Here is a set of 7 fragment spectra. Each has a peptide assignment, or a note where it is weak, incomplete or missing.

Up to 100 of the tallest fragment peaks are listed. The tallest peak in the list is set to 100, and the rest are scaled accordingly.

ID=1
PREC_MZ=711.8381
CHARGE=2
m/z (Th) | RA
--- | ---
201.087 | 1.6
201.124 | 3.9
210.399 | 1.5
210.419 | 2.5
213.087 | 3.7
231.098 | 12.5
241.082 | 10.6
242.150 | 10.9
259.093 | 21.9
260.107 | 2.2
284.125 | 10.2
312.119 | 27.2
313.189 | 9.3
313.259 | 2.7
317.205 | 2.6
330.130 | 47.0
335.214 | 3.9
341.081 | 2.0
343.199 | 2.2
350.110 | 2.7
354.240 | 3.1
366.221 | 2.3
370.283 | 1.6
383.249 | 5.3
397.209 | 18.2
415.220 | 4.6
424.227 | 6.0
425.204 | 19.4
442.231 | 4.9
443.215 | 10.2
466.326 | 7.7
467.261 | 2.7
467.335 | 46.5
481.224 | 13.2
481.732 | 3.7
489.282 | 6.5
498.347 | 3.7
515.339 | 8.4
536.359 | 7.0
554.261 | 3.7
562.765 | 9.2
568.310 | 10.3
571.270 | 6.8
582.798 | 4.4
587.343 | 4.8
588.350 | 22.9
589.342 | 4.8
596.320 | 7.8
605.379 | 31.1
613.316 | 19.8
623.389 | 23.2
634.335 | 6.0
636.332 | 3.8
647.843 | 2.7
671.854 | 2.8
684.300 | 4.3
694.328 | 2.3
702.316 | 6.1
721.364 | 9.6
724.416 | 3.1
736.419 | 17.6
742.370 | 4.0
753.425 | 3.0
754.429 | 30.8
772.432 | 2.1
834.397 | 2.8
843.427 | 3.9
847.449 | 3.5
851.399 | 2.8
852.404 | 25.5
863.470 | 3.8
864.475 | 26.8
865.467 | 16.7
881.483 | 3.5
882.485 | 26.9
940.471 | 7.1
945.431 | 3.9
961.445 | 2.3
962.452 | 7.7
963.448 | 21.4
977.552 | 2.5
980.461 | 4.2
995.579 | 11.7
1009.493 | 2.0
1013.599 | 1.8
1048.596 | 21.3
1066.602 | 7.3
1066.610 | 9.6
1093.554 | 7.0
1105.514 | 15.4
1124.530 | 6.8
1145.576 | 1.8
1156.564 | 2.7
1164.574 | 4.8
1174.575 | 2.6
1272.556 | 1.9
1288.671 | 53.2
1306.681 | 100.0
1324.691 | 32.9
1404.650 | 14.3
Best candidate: EEALQMSS[+79.9663]PGR[+6.0201]K[+4.0251] [high]
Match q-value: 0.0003
Species: Homo sapiens
Fragment matches: y2 313.26, y3 370.28, y4 467.34, y5 634.34, y6 721.36, y7 852.40, y8 980.46, y9 1093.55, y10 1164.57, y10^2 582.80, b2 259.09, b3 330.13, b4 443.22, b5 571.27, b6 702.32, b11 1272.56, y5-H3PO4 536.36, y6-H3PO4 623.39, y7-H3PO4 754.43, y7-H2O 834.40, y8-H3PO4 882.49, y8-H2O 962.45, y8-NH3 963.45, y8-H2O^2 481.73, y9-H3PO4 995.58, y10-H3PO4 1066.61, b2-H2O 241.08, b3-H2O 312.12, b4-H2O 425.20, b6-H2O 684.30, b11-H3PO4 1174.58, a2 231.10, a4 415.22, int(EA) 201.09, int(LQ) 242.15, int(QM) 260.11, int(ALQ) 313.19, int(PGR[+6.0201]) 317.21, int(EALQ) 442.23

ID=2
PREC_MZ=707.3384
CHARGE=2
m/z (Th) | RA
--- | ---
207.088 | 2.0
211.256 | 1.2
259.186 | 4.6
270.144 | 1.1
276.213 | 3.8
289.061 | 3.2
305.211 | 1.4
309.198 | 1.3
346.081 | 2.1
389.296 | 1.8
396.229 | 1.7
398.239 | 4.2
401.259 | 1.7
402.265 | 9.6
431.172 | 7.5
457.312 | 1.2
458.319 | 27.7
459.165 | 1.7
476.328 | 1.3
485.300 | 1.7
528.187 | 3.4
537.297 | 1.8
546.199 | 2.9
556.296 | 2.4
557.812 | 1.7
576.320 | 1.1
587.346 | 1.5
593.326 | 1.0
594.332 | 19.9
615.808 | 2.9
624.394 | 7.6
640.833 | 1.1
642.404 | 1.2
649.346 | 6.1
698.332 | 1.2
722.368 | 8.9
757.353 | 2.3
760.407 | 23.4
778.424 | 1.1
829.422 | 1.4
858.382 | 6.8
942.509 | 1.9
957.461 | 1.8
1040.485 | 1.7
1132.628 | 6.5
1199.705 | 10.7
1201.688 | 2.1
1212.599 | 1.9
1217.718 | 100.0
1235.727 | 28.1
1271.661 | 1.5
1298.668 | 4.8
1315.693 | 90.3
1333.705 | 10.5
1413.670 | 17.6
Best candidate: LR[+6.0201]LS[+79.9663]PS[+79.9663]PTSQR[+6.0201] [fairly high]
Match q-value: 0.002
Species: Homo sapiens
Fragment matches: y2 309.20, y3 396.23, y5 594.33, y7 858.38, b2 276.21, b3 389.30, b4 556.30, y5-H2O 576.32, y7-H3PO4 760.41, y9-H3PO4 1040.49, b2-NH3 259.19, b4-H3PO4 458.32, b6-H3PO4 722.37, parent-H2O^2 698.33, parent 1413.67

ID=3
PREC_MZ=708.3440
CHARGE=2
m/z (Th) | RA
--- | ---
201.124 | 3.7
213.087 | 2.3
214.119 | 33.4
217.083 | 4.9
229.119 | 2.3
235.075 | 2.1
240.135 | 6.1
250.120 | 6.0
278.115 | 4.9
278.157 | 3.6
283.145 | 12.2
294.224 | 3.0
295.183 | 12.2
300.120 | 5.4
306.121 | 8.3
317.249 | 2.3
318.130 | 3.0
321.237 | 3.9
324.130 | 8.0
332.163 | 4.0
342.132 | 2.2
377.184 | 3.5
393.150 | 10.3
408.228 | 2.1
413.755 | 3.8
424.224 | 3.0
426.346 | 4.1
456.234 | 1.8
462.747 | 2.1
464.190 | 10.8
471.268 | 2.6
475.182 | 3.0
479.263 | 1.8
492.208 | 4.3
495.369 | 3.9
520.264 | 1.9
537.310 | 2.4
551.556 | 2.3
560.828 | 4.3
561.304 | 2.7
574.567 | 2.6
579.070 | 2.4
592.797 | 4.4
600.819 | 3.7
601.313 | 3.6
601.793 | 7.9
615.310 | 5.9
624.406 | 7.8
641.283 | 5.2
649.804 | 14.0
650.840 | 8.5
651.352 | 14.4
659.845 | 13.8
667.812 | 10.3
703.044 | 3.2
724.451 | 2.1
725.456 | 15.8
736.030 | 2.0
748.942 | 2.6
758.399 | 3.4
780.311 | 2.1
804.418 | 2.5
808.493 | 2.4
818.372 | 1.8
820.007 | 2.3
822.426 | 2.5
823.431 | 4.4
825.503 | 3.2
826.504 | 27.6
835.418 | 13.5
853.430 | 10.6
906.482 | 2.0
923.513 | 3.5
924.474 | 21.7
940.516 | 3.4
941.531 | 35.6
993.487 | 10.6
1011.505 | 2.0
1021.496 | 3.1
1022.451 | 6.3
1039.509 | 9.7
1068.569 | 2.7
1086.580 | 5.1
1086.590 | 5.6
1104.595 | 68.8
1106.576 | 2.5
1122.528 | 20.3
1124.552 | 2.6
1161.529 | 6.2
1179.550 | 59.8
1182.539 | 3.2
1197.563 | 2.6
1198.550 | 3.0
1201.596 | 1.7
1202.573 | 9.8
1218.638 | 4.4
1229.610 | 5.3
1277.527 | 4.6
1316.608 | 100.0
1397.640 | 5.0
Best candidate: VNYDTTES[+79.9663]K[+4.0251]LR[+6.0201] [fairly high]
Species: Homo sapiens
Fragment matches: y2 294.22, y3 426.35, y6 823.43, y7 924.47, y7^2 462.75, y8 1039.51, y8^2 520.26, y9 1202.57, y9^2 601.79, y10 1316.61, b2 214.12, b3 377.18, b4 492.21, y4-H3PO4 495.37, y5-H3PO4 624.41, y6-H3PO4 725.46, y7-H3PO4 826.50, y7-H2O 906.48, y7-H3PO4^2 413.76, y8-H3PO4 941.53, y8-H2O 1021.50, y8-H3PO4^2 471.27, y9-H3PO4 1104.60, y9-H2O^2 592.80, y10-H3PO4 1218.64, y10-H2O^2 649.80, b4-NH3 475.18, int(DT) 217.08, int(NY-CO) 250.12, int(NY) 278.12, int(DTT-H2O) 300.12, int(DTT) 318.13

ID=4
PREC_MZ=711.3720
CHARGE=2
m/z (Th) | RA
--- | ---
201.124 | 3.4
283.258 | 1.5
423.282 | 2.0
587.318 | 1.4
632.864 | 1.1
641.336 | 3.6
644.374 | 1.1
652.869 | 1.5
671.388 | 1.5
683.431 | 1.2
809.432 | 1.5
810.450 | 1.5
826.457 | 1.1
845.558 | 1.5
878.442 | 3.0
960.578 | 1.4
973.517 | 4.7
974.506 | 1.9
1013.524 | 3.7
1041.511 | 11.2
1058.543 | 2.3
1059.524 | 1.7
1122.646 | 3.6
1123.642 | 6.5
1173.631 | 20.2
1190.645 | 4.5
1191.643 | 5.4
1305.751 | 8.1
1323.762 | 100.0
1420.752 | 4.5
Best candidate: SLYDR[+6.0201]PAS[+79.9663]YK[+4.0251]K[+4.0251] [fairly high]
Species: Homo sapiens
Fragment matches: y2 283.26, y8 1058.54, b2 201.12, b5 641.34, b7 809.43, y6-H3PO4 683.43, y7-H3PO4 845.56, y7-H3PO4^2 423.28, y8-H3PO4 960.58, y9-H3PO4 1123.64, b8-H3PO4 878.44, b9-H3PO4 1041.51, b10-H3PO4 1173.63, b10-H3PO4^2 587.32

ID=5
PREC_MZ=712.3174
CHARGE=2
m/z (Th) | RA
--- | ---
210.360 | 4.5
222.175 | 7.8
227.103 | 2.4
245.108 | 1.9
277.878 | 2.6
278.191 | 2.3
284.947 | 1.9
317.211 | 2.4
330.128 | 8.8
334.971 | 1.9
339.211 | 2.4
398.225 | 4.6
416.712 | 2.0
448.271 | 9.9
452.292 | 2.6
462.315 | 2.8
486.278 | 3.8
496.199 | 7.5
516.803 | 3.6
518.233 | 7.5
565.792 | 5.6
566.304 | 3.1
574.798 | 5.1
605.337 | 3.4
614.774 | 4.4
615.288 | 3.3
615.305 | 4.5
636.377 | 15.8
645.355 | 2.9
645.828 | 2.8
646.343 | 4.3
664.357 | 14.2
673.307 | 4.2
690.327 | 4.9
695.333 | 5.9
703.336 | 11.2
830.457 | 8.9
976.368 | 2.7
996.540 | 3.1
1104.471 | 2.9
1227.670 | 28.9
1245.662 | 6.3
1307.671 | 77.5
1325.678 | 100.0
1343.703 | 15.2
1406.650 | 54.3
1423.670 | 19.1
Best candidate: R[+6.0201]S[+79.9663]PS[+79.9663]PSPTPEAK[+4.0251] [medium]
Fragment matches: y2 222.18, y4 448.27, y8 830.46, b2 330.13, b8 976.37, y10-H3PO4 996.54, b4-H3PO4 496.20

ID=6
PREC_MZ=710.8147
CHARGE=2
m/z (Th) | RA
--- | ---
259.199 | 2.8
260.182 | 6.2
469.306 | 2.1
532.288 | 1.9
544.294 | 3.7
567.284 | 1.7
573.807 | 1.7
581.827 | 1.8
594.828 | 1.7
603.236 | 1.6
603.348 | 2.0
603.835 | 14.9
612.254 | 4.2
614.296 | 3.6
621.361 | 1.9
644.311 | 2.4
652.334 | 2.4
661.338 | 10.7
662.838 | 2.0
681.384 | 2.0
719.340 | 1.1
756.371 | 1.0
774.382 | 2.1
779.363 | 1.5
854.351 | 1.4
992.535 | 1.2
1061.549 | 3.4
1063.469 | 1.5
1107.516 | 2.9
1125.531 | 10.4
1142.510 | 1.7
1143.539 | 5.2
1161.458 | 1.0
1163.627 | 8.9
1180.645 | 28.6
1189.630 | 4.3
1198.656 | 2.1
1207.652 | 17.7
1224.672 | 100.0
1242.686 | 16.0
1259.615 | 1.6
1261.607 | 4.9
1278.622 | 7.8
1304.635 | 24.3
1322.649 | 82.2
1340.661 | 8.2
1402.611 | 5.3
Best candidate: R[+6.0201]PNTS[+79.9663]PDR[+6.0201]GS[+79.9663]R[+6.0201] [medium]; alternatively R[+6.0201]PNT[+79.9663]SPDR[+6.0201]GS[+79.9663]R[+6.0201] [very low]
The peaks do not settle the modification site.
Species: Homo sapiens
Fragment matches (first sequence): y4 567.28, y6 779.36, y9 1161.46, b2 260.18, b7 854.35, y4-H3PO4 469.31, y6-H3PO4 681.38, y9-H3PO4 1063.47, b5-H3PO4 544.29, b7-H3PO4 756.37, b10-H3PO4 1142.51

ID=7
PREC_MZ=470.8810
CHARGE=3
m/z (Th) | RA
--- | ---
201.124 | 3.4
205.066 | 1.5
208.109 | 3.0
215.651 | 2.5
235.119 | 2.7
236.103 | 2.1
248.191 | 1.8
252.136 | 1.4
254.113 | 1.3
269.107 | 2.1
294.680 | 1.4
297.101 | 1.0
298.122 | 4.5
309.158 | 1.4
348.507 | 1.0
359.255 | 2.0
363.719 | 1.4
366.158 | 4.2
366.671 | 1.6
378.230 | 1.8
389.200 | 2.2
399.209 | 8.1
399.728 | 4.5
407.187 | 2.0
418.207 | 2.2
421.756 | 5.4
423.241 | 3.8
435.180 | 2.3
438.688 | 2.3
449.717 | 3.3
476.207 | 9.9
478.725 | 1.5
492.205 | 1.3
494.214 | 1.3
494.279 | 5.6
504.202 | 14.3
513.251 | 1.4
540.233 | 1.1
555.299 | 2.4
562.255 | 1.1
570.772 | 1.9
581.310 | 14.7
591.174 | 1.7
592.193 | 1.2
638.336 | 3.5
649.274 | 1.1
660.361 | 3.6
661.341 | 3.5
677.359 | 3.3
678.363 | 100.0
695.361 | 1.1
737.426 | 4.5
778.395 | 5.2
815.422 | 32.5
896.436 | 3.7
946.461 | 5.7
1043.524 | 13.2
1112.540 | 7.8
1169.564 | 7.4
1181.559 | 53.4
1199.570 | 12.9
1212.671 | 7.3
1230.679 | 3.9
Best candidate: ISS[+79.9663]PMHPSAGGQR[+6.0201] [fairly high]
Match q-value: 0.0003
Species: Homo sapiens
Fragment matches: y4 423.24, y5 494.28, y6 581.31, y7 678.36, y8 815.42, y9 946.46, y10 1043.52, y10^3 348.51, y12^2 649.27, b2 201.12, y7-NH3 661.34, y8-H2O^2 399.21, y10-H2O^2 513.25, y11-H3PO4 1112.54, y12-H3PO4 1199.57, int(HP) 235.12, int(MH) 269.11, int(PMH) 366.16

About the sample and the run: Organism(s): Homo sapiens. Proteolysis: trypsin. Instrument of acquisition: Q Exactive HF-X. Where isotope peaks gave a fragment's charge, it was converted to its singly charged m/z.